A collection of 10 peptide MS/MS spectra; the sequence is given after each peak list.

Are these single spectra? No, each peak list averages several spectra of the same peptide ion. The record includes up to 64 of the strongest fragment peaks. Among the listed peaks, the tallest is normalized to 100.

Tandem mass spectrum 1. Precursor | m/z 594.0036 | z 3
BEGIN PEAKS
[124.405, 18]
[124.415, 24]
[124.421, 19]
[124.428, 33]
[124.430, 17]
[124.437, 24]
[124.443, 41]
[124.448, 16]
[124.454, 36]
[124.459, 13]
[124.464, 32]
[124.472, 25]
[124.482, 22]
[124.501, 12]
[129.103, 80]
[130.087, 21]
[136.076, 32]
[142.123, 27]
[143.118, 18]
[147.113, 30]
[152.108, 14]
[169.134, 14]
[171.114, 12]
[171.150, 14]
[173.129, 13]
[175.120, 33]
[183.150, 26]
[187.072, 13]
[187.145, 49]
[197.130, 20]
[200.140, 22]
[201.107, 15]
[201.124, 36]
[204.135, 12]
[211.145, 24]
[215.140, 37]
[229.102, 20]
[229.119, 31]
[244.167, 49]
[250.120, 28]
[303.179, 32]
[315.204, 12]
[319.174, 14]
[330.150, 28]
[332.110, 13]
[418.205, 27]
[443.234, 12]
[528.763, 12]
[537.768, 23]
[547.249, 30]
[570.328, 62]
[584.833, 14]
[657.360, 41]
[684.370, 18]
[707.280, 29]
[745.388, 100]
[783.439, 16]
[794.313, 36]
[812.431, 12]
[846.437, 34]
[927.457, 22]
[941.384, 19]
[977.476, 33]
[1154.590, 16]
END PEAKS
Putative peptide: LTVAKLNIDQNPGTAPK [0.99]
Modifications: none | Species: Escherichia coli | Order not shown by the fragments: L1-T2, V3-L6, N7-I8, P12-T14
Peak annotations: y1-H2O+ 129.103, y1-NH3+ 130.087, y1+ 147.113, a2+ 187.145, b2-H2O+ 197.130, b2+ 215.140, y2+ 244.167, y3+ 315.204, y6+ 570.328, y7+ 684.370, y15++ 783.439, y8+ 812.431, y9+ 927.457, y11+ 1154.590

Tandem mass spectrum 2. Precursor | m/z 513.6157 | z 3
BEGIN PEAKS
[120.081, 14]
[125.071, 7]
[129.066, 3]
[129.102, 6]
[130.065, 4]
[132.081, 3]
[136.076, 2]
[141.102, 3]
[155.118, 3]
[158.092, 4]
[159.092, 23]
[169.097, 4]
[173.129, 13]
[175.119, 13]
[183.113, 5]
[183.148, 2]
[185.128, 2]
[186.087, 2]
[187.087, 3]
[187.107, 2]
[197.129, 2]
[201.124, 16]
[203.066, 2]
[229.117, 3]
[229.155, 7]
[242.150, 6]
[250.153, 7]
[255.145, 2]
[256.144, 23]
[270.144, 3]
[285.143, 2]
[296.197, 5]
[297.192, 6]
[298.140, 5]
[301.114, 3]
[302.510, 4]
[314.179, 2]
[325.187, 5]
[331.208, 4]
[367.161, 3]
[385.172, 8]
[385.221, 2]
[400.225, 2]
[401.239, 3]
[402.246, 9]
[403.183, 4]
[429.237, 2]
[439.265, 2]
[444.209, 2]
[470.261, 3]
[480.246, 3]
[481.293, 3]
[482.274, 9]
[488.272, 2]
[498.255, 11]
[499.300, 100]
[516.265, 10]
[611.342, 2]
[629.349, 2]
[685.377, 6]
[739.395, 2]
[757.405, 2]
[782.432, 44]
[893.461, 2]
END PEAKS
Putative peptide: LSLSDLQPWPAGVR [0.99]
Modifications: none | Species: Escherichia coli | Order not shown by the fragments: L1-S2, L3-S4, G12-V13
Peak annotations: int. AG 129.066, int. PA-CO 141.102, y1-NH3+ 158.092, W immonium 159.092, int. PA 169.097, a2+ 173.129, y1+ 175.119, b2-H2O+ 183.113, b2+ 201.124, int. SD 203.066, int. DL 229.117, int. LQ 242.150, y5++ 250.153, b3-H2O+ 296.197, y3-NH3+ 314.179, int. PAGV 325.187, y3+ 331.208, y4-NH3+ 385.221, b4+ 401.239, y4+ 402.246, int. SLSD 403.183, int. LSDL 429.237, int. SDLQ 444.209, y5-NH3+ 482.274, a5+ 488.272, b5-H2O+ 498.255, y5+ 499.300, b5+ 516.265, b6-H2O+ 611.342, b6+ 629.349, y6+ 685.377, b7-H2O+ 739.395, b7+ 757.405, y7+ 782.432, y8-NH3+ 893.461

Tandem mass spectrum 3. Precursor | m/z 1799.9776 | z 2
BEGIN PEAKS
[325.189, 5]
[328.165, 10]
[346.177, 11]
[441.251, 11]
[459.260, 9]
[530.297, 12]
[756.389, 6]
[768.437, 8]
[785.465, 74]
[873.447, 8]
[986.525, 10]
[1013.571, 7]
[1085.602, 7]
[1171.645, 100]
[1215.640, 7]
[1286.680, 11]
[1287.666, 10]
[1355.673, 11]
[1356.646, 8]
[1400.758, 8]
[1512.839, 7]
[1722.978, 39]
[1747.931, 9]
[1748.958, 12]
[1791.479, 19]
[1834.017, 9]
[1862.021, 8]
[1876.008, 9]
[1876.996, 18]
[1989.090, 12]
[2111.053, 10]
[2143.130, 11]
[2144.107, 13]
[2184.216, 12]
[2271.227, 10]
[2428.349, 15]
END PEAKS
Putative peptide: LPFTLATN(+0.98)QVEISPVHQPLLLDGTLDQLQQLR [0.90]
Modifications: deamidation on N8 | Species: Escherichia coli | Order not shown by the fragments: L1-T4, L5-E11, V15-H16, P18-L21, G23-T24, L25-D26, Q27-R32
Peak annotations: int. PFT-H2O 328.165, int. PFT 346.177, b4-H2O+ 441.251, b4+ 459.260, int. PFTLA 530.297, y6-NH3+ 768.437, y6+ 785.465, y8+ 1013.571, y10+ 1171.645, b11+ 1215.640, y11+ 1286.680, y11+ isotope 1287.666, b14+ 1512.839, y15+ 1722.978, b16+ 1748.958, prec-NH3++ 1791.479, y16-NH3+ 1834.017, b17+ 1876.996, y19+ 2184.216, y20+ 2271.227, b22+ 2428.349

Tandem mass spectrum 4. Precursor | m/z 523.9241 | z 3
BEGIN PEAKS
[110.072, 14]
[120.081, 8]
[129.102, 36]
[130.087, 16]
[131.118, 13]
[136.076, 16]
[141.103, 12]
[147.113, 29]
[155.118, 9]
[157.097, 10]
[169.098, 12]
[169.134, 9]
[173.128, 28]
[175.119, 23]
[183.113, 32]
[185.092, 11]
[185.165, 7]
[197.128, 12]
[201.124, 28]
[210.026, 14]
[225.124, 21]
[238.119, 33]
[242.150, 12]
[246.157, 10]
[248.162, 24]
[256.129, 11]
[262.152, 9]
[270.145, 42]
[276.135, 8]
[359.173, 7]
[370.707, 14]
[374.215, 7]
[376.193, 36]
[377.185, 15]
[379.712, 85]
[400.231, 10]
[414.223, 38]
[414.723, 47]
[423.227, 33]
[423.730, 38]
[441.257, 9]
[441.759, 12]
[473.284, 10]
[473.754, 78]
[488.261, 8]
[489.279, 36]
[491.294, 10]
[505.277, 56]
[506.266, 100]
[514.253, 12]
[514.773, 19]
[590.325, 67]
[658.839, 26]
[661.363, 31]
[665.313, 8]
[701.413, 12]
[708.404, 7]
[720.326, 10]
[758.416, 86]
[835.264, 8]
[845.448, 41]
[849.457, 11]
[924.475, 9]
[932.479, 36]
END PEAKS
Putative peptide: LQEM(+15.99)QSEEYLKR [0.90]
Modifications: oxidation on M4 | Species: Escherichia coli | Order not shown by the fragments: L1-Q2, E3-Q5, S6-E7, E8-K11
Peak annotations: Y immonium 136.076, y1+ 175.119, b2-NH3+ 225.124, b2+ 242.150, y5+ 708.404, y11-NH3++ 720.326, y7+ 924.475

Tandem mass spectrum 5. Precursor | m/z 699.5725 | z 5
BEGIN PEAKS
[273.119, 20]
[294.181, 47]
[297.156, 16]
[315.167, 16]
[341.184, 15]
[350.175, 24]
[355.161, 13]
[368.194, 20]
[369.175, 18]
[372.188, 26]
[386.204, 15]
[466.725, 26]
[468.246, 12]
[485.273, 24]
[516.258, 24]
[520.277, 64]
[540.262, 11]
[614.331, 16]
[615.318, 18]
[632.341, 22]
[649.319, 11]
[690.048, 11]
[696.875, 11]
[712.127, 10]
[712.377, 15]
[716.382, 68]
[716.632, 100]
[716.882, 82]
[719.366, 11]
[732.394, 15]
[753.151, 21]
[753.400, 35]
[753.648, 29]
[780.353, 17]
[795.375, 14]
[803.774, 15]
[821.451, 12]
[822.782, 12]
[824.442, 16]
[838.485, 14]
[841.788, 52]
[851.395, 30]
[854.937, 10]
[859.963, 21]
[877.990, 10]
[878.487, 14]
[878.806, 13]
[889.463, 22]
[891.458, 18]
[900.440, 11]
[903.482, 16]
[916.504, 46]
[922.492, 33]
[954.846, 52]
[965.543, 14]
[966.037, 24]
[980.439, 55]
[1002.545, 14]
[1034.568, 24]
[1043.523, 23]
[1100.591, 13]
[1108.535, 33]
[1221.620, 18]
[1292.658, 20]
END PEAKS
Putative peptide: LNSAVFPGGQGGPLMHVIAGKAVALKEAMEPEFK [0.99]
Modifications: none | Species: Escherichia coli | Order not shown by the fragments: L1-S3, G9-Q10, P13-M15, G20-V23, A28-M29, P31-E32, F33-K34
Peak annotations: int. NSA 273.119, y2+ 294.181, b3-H2O+ 297.156, b3+ 315.167, b4-H2O+ 368.194, b4-NH3+ 369.175, int. NSAV 372.188, b4+ 386.204, b5-NH3+ 468.246, b5+ 485.273, y4+ 520.277, b6-H2O+ 614.331, b6-NH3+ 615.318, b6+ 632.341, y5+ 649.319, y19+++ 690.048, y22+++ 803.774, y23+++ 822.782, y15++ 824.442, y24+++ 841.788, y7+ 851.395, y16++ 859.963, y26+++ 903.482, y17++ 916.504, y27+++ 922.492, y28+++ 954.846, y18++ 966.037, y8+ 980.439, y19++ 1034.568, y9+ 1108.535, y10+ 1221.620, y11+ 1292.658

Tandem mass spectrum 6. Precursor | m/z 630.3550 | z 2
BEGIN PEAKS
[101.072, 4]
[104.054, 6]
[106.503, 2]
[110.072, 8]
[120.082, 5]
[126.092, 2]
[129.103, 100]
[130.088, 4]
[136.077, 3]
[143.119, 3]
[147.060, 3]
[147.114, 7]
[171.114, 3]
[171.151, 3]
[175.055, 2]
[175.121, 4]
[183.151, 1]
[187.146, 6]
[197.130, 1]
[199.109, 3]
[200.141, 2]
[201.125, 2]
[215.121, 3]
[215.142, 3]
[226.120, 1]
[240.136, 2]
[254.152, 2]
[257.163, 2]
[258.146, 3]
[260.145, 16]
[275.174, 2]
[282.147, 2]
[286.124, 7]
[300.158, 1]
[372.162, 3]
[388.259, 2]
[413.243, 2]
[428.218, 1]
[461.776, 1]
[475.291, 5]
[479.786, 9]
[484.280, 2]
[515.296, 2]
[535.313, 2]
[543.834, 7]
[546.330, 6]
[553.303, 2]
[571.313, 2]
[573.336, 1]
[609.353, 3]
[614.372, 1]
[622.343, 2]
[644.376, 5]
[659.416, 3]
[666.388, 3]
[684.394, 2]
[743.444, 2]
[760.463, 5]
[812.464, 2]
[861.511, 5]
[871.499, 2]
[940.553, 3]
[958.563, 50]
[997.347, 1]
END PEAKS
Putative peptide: (+42.01)-MKPTTIASLQK [0.99]
Modifications: acetylation on the N-terminus | Order not shown by the fragments: none
Peak annotations: Q immonium 101.072, M immonium 104.054, y1-H2O+ 129.103, y1-NH3+ 130.088, y1+ 147.114, y2-H2O+ 257.163, y2-NH3+ 258.146, y2+ 275.174, int. PTT-H2O 282.147, int. PTT 300.158, y3+ 388.259, int. PTTI 413.243, b8-NH3++ 428.218, y4+ 475.291, y9++ 479.786, int. PTTIA 484.280, y10++ 543.834, y5+ 546.330, int. PTTIAS 571.313, y6+ 659.416, y7+ 760.463, y8+ 861.511, y9-H2O+ 940.553, y9+ 958.563

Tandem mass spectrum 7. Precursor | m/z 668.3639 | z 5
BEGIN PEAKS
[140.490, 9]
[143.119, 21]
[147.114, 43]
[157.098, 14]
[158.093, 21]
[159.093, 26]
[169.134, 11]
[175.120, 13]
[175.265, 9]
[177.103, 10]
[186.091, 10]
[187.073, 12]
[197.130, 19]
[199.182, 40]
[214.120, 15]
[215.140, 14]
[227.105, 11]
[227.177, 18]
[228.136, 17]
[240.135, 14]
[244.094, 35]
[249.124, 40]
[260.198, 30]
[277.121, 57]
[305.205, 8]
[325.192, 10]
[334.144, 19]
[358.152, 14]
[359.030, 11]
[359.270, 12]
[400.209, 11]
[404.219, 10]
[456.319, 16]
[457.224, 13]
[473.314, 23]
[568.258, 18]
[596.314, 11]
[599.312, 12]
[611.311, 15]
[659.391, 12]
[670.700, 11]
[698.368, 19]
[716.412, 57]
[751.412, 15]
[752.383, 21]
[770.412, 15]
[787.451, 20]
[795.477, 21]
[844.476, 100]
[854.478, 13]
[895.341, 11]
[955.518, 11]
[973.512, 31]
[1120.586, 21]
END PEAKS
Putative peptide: LQRLDGPVTGNGKIINELEGIFEGAGWNVIK [0.90]
Modifications: none | Species: Escherichia coli | Order not shown by the fragments: L1-I21
Peak annotations: y1+ 147.114, W immonium 159.093, int. GAG 186.091, y2+ 260.198, int. FEG 334.144, int. GWN 358.152, y3+ 359.270, int. GWNV 457.224, y4+ 473.314, b12-NH3++ 596.314, y5+ 659.391, y6+ 716.412, y7+ 787.451, y8+ 844.476, y9+ 973.512, y10+ 1120.586

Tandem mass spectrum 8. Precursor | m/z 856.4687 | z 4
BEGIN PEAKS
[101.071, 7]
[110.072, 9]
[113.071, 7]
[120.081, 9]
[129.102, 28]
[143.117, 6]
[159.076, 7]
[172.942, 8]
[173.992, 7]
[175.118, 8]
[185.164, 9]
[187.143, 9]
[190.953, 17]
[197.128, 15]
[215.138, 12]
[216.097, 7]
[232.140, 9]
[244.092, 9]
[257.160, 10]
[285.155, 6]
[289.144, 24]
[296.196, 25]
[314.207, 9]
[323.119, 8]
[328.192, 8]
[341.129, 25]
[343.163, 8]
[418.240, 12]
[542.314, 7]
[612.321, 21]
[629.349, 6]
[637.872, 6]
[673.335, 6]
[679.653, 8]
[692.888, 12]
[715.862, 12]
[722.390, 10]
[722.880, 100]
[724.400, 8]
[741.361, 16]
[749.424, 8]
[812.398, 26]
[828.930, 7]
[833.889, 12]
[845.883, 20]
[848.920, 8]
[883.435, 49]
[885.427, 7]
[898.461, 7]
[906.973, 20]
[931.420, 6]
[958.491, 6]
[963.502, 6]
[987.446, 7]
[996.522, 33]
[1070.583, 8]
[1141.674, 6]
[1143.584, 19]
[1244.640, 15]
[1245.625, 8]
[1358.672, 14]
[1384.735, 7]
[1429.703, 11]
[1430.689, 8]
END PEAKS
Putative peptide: LTVLDSLSKIADQLIVGGGIANTFIAAQ(+0.98)GHDVGK [0.99]
Modifications: deamidation on Q28 | Species: Escherichia coli | Order not shown by the fragments: L1-T2, L4-D5, L7-A11, D12-Q13, V16-G17, G18-I20, G29-H30, D31-K34
Peak annotations: Q immonium 101.071, H immonium 110.072, F immonium 120.081, y1-H2O+ 129.102, a2+ 187.143, b2-H2O+ 197.128, b2+ 215.138, int. NT 216.097, int. DQ 244.092, int. GGGI 285.155, b3-H2O+ 296.196, b3+ 314.207, int. VLD 328.192, y4+ 418.240, b5+ 542.314, y6+ 612.321, b6+ 629.349, b13++ 692.888, b7-H2O+ 724.400, y7+ 741.361, b14++ 749.424, y8+ 812.398, y17++ 828.930, y18-NH3++ 848.920, y9+ 883.435, y19-NH3++ 898.461, y19++ 906.973, y20++ 963.502, y10+ 996.522, b11+ 1141.674, y11+ 1143.584, y12+ 1244.640, y12+ isotope 1245.625, y13+ 1358.672, b13+ 1384.735, y14+ 1429.703, y14+ isotope 1430.689

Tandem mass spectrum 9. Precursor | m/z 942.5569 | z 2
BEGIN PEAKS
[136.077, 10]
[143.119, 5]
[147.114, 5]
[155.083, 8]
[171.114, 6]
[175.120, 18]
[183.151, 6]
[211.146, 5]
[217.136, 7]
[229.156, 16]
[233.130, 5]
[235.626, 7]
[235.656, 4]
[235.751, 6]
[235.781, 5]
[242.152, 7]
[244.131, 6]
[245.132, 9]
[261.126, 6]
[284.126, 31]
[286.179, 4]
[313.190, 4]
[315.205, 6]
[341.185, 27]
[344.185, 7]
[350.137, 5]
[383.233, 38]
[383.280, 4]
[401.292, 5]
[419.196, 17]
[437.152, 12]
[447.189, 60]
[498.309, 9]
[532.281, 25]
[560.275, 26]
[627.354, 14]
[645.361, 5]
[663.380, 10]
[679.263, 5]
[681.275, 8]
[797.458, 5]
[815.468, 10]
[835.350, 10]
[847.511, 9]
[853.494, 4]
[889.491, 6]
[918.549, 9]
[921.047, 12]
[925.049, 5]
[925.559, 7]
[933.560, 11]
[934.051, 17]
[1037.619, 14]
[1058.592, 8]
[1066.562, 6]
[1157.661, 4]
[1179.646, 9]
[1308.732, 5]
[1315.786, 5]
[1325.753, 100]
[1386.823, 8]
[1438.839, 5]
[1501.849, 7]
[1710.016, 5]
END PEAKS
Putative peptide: LLRDAGLNIAPFITLTR [0.90]
Modifications: none | Species: Escherichia coli | Order not shown by the fragments: L1-R3, G6-N8, P11-T16
Peak annotations: y1+ 175.120, b3+ 383.280, b4+ 498.309, y7+ 847.511, b8+ 853.494, y8+ 918.549, prec-H2O++ 933.560, prec-NH3++ 934.051, b10+ 1037.619, y12+ 1315.786, y13+ 1386.823, y14+ 1501.849, b16+ 1710.016

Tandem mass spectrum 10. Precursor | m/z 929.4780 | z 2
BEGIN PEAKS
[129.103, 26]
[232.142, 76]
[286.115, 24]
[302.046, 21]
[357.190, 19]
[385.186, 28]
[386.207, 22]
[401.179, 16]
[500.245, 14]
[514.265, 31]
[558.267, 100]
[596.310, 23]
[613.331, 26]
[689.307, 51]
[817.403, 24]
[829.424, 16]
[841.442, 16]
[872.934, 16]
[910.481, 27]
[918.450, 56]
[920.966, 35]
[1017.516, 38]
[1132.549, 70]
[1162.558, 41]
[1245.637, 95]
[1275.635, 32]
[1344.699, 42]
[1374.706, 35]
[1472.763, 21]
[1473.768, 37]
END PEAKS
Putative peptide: LSNAQVIDVTKMPNN(+0.98)GR [0.98]
Modifications: deamidation on N15 | Species: Escherichia coli | Order not shown by the fragments: N3-A4, P13-N15, G16-R17
Peak annotations: y2+ 232.142, b4+ 386.207, int. SNAQ 401.179, b5+ 514.265, y5+ 558.267, b6-NH3+ 596.310, b6+ 613.331, y6+ 689.307, y7+ 817.403, y15++ 829.424, b8+ 841.442, y16++ 872.934, y8+ 918.450, prec-NH3++ 920.966, y9+ 1017.516, y10+ 1132.549, y11+ 1245.637, y12+ 1344.699, y13+ 1472.763, y13+ isotope 1473.768

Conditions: Sample source (organism): Escherichia coli. The fragments were produced by HCD.